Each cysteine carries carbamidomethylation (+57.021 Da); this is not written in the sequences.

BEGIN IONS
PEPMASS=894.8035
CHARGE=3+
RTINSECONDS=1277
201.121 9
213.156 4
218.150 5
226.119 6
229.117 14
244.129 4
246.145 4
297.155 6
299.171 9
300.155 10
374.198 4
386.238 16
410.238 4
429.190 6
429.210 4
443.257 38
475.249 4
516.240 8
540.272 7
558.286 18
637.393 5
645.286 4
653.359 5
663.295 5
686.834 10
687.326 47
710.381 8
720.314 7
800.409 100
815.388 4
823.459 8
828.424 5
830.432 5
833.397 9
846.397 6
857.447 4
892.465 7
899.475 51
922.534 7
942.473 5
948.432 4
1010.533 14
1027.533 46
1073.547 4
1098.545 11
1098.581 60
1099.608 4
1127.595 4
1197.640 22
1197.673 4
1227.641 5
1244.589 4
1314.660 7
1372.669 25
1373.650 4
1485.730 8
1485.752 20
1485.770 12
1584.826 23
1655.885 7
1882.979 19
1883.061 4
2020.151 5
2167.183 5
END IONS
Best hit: DLAESFGLDKPAGALVAQVLEDGPAAK (high, 99%)
Chemical formula: C119H192N30O40
Monoisotopic mass: 2681.3912 Da
Precursor error: -0.9 ppm
Matched intensity: 82%
Bond coverage: 20 of 26
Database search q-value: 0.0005
Measured neutral mass: 2681.389 Da
Fragment annotation:
m/z 800.409: y8
m/z 1098.581: y11
m/z 899.475: y9
m/z 687.326: y7
m/z 1027.533: y10
m/z 443.257: y5
m/z 1372.669: b14
m/z 1584.826: b16
m/z 1197.640: y12
m/z 1485.752: b15
m/z 1882.979: b19
m/z 558.286: y6
m/z 386.238: y4
m/z 229.117: b2
m/z 1010.533: y21++
m/z 300.155: b3
m/z 686.834: b14++
m/z 201.121: a2
m/z 299.171: internal VAQ
m/z 833.397: b8
m/z 1655.885: b17
m/z 720.314: b7
m/z 892.465: b18++
m/z 540.272: y6-H2O
m/z 297.155: internal PAGA
m/z 429.190: b4
m/z 226.119: internal PAG
m/z 663.295: b6
m/z 1227.641: y25++
m/z 828.424: b17++
m/z 218.150: y2
m/z 2167.183: y22
m/z 244.129: internal DK
m/z 1127.595: y23++
m/z 645.286: b6-H2O
m/z 815.388: b8-H2O
m/z 948.432: b9
m/z 410.238: internal PAGAL
m/z 1244.589: b12

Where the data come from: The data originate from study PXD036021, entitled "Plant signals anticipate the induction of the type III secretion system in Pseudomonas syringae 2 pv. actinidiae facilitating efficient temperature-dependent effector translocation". Taxonomy: Pseudomonas syringae. Sample details: material: culture supernatant (secretome); medium: hrp-inducing minimal medium (HIM). Peptides were generated by digestion with trypsin. MS used: TripleTOF 5600.